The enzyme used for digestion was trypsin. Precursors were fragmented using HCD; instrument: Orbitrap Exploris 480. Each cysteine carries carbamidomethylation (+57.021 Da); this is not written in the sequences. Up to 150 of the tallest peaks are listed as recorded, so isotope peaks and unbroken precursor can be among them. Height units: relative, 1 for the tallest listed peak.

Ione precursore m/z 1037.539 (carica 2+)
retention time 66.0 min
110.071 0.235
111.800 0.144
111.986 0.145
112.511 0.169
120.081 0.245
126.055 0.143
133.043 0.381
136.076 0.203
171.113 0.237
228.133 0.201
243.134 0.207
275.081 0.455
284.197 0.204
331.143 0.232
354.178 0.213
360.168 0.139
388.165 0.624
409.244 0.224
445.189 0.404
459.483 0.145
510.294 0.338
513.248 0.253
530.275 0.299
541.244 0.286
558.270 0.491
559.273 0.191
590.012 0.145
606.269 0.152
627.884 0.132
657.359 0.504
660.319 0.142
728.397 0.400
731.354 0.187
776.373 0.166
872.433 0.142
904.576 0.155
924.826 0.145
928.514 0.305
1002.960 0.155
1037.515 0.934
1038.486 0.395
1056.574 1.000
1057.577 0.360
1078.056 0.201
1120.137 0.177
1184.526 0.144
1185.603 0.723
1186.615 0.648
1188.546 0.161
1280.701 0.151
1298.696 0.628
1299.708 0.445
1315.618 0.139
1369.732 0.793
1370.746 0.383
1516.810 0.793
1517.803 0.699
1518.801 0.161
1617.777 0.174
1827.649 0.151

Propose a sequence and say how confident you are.
AVCNLFALEGATVAFTYVK [99%]

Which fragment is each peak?
| m/z | ion |
|---|---|
| 409.244 | y3 |
| 510.294 | y4 |
| 657.359 | y5 |
| 728.397 | y6 |
| 928.514 | y8 |
| 1056.574 | y10 |
| 1185.603 | y11 |
| 1298.696 | y12 |
| 1369.732 | y13 |
| 1516.810 | y14 |
| 171.113 | b2 |
| 331.143 | b3 |
| 445.189 | b4 |
| 558.270 | b5 |
| 776.373 | b7 |
| 1280.701 | y12-H2O |
| 541.244 | b5-NH3 |
| 872.433 | b8-NH3 |
| 530.275 | a5 |
| 228.133 | int(NL) |
| 243.134 | int(LE) |
| 275.081 | int(CN) |
| 388.165 | int(CNL) |
| 120.081 | Imm-F |
| 133.043 | Imm-C(cam) |
| 136.076 | Imm-Y |
| 559.273 | b5 M+1 |
| 1057.577 | y10 M+1 |
| 1186.615 | y11 M+1 |
| 1299.708 | y12 M+1 |
| 1370.746 | y13 M+1 |
| 1517.803 | y14 M+1 |
| 1518.801 | y14 M+2 |

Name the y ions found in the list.
y3, y4, y5, y6, y8, y10, y11, y12, y13 and y14.

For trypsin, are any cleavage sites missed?
No missed cleavages.

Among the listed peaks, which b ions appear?
b2, b3, b4, b5 and b7.